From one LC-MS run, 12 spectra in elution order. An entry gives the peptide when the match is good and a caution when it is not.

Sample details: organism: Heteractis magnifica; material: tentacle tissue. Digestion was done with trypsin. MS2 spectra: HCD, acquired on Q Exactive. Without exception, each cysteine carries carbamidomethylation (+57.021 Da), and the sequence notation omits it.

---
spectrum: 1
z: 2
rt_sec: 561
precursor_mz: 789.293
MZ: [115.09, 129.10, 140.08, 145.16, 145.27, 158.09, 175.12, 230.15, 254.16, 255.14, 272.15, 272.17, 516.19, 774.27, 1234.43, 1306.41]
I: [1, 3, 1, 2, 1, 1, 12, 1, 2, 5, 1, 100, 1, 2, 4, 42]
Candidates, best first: unknown

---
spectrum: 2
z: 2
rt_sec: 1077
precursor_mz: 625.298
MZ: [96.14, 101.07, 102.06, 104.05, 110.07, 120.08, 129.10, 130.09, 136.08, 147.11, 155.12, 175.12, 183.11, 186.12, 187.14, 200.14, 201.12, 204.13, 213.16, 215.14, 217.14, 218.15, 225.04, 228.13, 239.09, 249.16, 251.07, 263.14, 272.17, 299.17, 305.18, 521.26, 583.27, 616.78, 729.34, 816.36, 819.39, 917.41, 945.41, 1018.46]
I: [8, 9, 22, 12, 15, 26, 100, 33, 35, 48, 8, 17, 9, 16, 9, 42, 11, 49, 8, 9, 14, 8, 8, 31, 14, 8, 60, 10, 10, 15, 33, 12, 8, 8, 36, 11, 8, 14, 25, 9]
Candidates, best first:
- RFYFDSETGK, strong
Intensity explained: 56%
Peak labels: 102.06 -> immonium E, 120.08 -> immonium F, 129.10 -> y1-H2O, 130.09 -> y1-NH3, 136.08 -> immonium Y, 147.11 -> y1, 186.12 -> y2-H2O, 204.13 -> y2, 305.18 -> y3, 521.26 -> y5, 616.78 -> precursor-NH3(2+), 729.34 -> b5, 816.36 -> b6, 917.41 -> a7, 945.41 -> b7

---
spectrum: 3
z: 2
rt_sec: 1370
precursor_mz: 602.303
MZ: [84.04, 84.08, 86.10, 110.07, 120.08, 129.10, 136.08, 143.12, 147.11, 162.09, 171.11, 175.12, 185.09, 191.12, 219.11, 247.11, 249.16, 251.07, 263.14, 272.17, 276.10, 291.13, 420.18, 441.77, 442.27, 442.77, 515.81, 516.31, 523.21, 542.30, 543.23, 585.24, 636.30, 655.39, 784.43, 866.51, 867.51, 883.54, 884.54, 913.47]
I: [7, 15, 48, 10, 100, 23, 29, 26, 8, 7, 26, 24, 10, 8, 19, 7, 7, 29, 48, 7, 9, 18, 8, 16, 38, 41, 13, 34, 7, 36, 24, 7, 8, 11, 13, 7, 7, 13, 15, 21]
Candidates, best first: unassigned

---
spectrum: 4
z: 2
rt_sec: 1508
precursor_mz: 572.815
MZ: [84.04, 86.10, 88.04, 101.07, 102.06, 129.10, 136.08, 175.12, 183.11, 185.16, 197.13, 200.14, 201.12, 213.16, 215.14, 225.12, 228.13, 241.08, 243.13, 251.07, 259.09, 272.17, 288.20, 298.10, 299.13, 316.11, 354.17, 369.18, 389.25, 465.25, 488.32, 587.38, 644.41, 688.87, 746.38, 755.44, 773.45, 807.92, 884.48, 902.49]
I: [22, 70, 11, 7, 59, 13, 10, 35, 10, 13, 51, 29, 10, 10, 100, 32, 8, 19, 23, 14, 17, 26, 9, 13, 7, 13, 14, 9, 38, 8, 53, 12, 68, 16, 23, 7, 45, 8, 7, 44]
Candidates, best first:
- ELEEGVVTLR, very strong
Intensity explained: 73%
Peak labels: 84.04 -> immonium E-H2O, 86.10 -> immonium L/I, 102.06 -> a1, 175.12 -> y1, 183.11 -> internal VT-H2O, 201.12 -> internal VT, 215.14 -> a2, 225.12 -> b2-H2O, 241.08 -> internal EE-H2O, 243.13 -> b2, 259.09 -> internal EE, 288.20 -> y2, 298.10 -> internal EEG-H2O, 316.11 -> internal EEG, 354.17 -> b3-H2O, 389.25 -> y3, 488.32 -> y4, 587.38 -> y5, 644.41 -> y6, 755.44 -> y7-H2O, 773.45 -> y7, 884.48 -> y8-H2O, 902.49 -> y8

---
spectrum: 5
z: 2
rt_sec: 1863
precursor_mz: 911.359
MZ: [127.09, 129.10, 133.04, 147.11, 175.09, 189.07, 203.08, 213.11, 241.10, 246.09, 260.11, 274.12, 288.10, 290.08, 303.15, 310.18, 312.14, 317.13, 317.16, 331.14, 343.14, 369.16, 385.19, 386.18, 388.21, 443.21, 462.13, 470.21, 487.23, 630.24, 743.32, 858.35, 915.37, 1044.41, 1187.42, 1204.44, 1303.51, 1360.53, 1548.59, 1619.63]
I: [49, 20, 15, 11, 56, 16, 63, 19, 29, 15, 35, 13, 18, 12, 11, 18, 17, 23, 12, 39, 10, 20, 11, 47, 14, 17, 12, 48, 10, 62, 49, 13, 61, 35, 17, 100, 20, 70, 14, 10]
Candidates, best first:
- AMAGMGVCEGDLCCYK, very strong
Intensity explained: 76%
Peak labels: 129.10 -> y1-H2O, 133.04 -> immonium C(cam), 147.11 -> y1, 175.09 -> a2, 189.07 -> internal GM, 203.08 -> b2, 246.09 -> internal GMG, 260.11 -> internal VC, 274.12 -> b3, 290.08 -> internal CE, 303.15 -> a4, 310.18 -> y2, 317.13 -> internal GVC, 331.14 -> b4, 462.13 -> internal CEGD, 470.21 -> y3, 630.24 -> y4, 743.32 -> y5, 858.35 -> y6, 915.37 -> y7, 1044.41 -> y8, 1187.42 -> y9-NH3, 1204.44 -> y9, 1303.51 -> y10, 1360.53 -> y11, 1548.59 -> y13, 1619.63 -> y14

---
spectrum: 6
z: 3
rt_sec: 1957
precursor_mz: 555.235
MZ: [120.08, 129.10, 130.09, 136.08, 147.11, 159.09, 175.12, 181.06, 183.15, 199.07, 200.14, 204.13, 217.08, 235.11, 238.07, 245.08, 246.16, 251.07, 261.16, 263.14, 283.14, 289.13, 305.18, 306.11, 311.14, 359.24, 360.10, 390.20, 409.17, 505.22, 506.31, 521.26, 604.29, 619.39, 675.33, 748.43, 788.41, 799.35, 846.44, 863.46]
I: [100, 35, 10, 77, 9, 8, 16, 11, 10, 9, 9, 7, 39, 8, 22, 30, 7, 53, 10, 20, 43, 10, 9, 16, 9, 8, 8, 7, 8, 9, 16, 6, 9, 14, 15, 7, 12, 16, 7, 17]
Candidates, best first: unidentified

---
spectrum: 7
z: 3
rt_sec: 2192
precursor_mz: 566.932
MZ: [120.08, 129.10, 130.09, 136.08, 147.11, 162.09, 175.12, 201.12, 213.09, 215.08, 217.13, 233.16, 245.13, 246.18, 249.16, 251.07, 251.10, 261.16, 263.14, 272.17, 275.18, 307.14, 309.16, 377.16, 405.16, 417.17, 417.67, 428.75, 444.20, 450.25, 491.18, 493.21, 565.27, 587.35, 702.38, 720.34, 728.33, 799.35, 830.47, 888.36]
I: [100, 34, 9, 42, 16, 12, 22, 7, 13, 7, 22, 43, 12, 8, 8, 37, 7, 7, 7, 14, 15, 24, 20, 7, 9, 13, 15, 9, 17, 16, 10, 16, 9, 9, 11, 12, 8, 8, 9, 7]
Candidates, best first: none found

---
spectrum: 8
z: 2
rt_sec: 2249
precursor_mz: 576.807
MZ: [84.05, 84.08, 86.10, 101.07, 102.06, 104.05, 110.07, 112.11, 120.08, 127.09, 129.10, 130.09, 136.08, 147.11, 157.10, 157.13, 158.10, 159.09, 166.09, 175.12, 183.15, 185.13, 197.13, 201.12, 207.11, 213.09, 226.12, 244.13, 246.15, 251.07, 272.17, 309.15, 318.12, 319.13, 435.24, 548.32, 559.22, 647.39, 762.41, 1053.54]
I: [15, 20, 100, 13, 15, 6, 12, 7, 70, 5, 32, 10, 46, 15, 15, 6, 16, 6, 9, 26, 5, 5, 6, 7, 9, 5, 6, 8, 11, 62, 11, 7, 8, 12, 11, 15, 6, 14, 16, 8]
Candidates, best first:
- VGSFDVLYPR, very strong
Intensity explained: 56%
Peak labels: 86.10 -> immonium L/I, 120.08 -> immonium F, 129.10 -> a2, 136.08 -> immonium Y, 157.10 -> b2, 175.12 -> y1, 226.12 -> b3-H2O, 244.13 -> b3, 272.17 -> y2, 435.24 -> y3, 548.32 -> y4, 647.39 -> y5, 762.41 -> y6, 1053.54 -> y9

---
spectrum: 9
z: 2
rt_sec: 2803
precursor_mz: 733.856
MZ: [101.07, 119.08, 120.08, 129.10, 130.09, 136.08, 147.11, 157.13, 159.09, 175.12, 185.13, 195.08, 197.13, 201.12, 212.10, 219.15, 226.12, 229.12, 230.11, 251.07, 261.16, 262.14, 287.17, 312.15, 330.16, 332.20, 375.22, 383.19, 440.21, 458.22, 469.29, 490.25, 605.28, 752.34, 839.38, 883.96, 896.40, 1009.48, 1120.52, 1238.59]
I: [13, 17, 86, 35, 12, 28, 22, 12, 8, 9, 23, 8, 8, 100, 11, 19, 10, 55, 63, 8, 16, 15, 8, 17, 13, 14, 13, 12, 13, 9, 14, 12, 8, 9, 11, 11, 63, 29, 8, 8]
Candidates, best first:
- DITQIGSFDDLDK, very strong
Intensity explained: 74%
Peak labels: 101.07 -> immonium Q, 120.08 -> immonium F, 129.10 -> y1-H2O, 130.09 -> y1-NH3, 147.11 -> y1, 201.12 -> a2, 212.10 -> internal TQ-H2O, 229.12 -> b2, 230.11 -> internal TQ, 262.14 -> y2, 312.15 -> b3-H2O, 330.16 -> b3, 375.22 -> y3, 440.21 -> b4-H2O, 458.22 -> b4, 490.25 -> y4, 605.28 -> y5, 752.34 -> y6, 839.38 -> y7, 896.40 -> y8, 1009.48 -> y9, 1120.52 -> y10-NH3, 1238.59 -> y11

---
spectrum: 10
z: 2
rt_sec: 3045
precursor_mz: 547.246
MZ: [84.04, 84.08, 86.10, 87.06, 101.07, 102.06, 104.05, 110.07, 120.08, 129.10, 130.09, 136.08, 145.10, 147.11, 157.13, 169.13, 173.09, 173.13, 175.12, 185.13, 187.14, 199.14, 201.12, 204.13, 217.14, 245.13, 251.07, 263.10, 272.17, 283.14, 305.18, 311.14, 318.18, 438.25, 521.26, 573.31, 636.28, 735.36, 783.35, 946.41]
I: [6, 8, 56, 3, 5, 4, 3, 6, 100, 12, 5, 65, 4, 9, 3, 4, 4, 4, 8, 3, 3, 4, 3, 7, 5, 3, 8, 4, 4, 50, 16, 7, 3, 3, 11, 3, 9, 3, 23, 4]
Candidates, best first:
- FYFDSETGK, very strong
Intensity explained: 70%
Peak labels: 84.04 -> immonium E-H2O, 84.08 -> immonium K-NH3, 102.06 -> immonium E, 120.08 -> immonium F, 129.10 -> y1-H2O, 130.09 -> y1-NH3, 136.08 -> immonium Y, 147.11 -> y1, 204.13 -> y2, 263.10 -> internal FD, 283.14 -> a2, 305.18 -> y3, 311.14 -> b2, 521.26 -> y5, 636.28 -> y6, 783.35 -> y7, 946.41 -> y8

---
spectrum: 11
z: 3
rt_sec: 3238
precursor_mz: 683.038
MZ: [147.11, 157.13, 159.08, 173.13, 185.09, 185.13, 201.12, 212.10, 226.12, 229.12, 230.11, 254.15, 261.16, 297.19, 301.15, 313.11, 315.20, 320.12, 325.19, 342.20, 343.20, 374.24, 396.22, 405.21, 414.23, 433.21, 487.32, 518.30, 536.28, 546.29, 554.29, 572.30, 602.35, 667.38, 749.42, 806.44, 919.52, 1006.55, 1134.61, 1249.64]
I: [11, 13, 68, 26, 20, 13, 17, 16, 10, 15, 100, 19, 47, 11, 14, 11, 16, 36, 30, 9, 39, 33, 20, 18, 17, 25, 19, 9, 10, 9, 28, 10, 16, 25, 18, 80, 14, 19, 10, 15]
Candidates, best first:
- SAALAGTIIDGASLGFDILNK, strong
Intensity explained: 88%
Peak labels: 147.11 -> y1, 157.13 -> internal AL-CO, 159.08 -> b2, 173.13 -> internal SL-CO, 185.13 -> internal AL, 201.12 -> internal SL, 212.10 -> b3-H2O, 229.12 -> internal ID, 230.11 -> b3, 261.16 -> y2, 315.20 -> a4, 320.12 -> internal GFD, 325.19 -> b4-H2O, 342.20 -> internal IID, 343.20 -> b4, 374.24 -> y3, 396.22 -> b5-H2O, 405.21 -> internal SLGF, 414.23 -> b5, 433.21 -> internal LGFD, 487.32 -> y4, 554.29 -> b7-H2O, 572.30 -> b7, 602.35 -> y5, 667.38 -> b8-H2O, 749.42 -> y6, 806.44 -> y7, 919.52 -> y8, 1006.55 -> y9, 1134.61 -> y11, 1249.64 -> y12

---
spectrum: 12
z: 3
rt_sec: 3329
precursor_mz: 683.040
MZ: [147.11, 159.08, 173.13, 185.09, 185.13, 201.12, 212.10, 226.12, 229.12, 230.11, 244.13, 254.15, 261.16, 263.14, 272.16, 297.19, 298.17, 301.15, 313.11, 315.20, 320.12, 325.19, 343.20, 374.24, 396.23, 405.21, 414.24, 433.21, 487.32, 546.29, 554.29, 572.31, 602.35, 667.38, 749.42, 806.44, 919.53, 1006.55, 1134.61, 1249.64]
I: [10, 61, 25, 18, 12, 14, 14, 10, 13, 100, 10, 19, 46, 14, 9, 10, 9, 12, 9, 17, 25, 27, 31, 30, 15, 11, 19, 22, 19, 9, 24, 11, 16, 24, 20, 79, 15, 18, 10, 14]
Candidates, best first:
- SAALAGTIIDGASLGFDILNK, very strong
Intensity explained: 90%
Peak labels: 147.11 -> y1, 159.08 -> b2, 173.13 -> internal SL-CO, 185.13 -> internal AL, 201.12 -> internal SL, 212.10 -> b3-H2O, 229.12 -> internal ID, 230.11 -> b3, 244.13 -> y2-NH3, 254.15 -> internal GTI-H2O, 261.16 -> y2, 272.16 -> internal GTI, 315.20 -> a4, 320.12 -> internal GFD, 325.19 -> b4-H2O, 343.20 -> b4, 374.24 -> y3, 396.23 -> b5-H2O, 405.21 -> internal SLGF, 414.24 -> b5, 433.21 -> internal LGFD, 487.32 -> y4, 554.29 -> b7-H2O, 572.31 -> b7, 602.35 -> y5, 667.38 -> b8-H2O, 749.42 -> y6, 806.44 -> y7, 919.53 -> y8, 1006.55 -> y9, 1134.61 -> y11, 1249.64 -> y12